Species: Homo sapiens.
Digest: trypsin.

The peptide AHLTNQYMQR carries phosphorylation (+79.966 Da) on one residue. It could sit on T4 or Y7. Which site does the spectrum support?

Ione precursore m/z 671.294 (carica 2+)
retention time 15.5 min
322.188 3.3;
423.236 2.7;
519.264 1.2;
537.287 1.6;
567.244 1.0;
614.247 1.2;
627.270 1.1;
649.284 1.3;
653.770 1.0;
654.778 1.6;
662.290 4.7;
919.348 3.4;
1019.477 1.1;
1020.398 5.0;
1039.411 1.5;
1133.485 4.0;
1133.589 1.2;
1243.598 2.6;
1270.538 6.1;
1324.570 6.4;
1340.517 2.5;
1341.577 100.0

The site turns out to be Y7: AHLTNQY(+79.97)MQR. Looking at b4 at 423.236 and y6 at 919.348, the match is with Y7, not with T4.

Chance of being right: 0.99
Annotation: 919.348 = y6; 1020.398 = y7; 1133.485 = y8; 567.244 = y8 2+; 1270.538 = y9; 322.188 = b3; 423.236 = b4; 1039.411 = b8; 519.264 = b5-H2O; 662.290 = parent-H2O 2+; 1341.577 = parent